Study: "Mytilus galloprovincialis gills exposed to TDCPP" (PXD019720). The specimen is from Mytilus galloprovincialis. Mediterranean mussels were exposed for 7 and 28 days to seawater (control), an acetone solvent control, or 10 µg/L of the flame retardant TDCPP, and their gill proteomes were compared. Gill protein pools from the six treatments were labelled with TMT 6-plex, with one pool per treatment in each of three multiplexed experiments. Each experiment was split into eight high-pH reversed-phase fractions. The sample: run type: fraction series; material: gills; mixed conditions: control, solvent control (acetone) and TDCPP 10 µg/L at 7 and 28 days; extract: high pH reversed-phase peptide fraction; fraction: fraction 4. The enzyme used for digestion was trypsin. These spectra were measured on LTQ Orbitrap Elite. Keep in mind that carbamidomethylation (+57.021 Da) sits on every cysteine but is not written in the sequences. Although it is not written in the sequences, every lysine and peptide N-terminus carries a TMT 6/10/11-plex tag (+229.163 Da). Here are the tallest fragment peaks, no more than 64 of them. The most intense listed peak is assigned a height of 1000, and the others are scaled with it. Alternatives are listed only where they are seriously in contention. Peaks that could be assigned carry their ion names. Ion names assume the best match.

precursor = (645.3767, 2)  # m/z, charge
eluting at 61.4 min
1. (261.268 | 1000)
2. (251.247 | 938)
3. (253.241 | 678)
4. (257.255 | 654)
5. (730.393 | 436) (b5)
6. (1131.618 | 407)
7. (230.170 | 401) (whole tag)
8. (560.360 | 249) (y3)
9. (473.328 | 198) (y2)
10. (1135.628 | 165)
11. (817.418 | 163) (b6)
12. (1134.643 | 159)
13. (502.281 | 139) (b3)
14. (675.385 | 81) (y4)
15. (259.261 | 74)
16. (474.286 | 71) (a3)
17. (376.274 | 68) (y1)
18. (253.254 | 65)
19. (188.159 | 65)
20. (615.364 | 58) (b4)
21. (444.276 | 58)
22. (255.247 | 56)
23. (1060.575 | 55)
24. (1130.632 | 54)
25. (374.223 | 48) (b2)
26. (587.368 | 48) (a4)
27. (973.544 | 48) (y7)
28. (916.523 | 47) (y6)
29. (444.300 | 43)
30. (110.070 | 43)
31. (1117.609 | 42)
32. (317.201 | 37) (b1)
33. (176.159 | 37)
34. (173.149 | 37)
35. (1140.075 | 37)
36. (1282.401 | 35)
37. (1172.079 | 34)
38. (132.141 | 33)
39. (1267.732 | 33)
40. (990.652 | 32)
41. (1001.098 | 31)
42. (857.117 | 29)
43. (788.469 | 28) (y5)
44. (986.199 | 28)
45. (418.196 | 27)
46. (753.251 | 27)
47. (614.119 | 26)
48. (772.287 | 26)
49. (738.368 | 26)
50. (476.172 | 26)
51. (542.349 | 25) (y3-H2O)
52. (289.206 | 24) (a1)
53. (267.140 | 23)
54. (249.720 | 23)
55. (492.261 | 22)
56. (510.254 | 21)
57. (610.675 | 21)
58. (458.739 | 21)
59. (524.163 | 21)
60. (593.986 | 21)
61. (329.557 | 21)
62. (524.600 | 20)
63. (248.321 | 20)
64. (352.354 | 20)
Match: SGQLDSPK
Confidence: confident, 99%
PTMs: only the fixed ones
Chemical formula: C50[13C]8H98N12[15N]2O18
Calculated mass: 1288.7393 Da
Error: -0.3 ppm
Bond coverage: 7 of 7
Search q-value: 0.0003
Protein: Trans-1,2-dihydrobenzene-1,2-diol dehydrogenase (MGAL_10B091397, A0A8B6GTY8)
Species: Mytilus galloprovincialis
Residues whose order the peaks leave open: none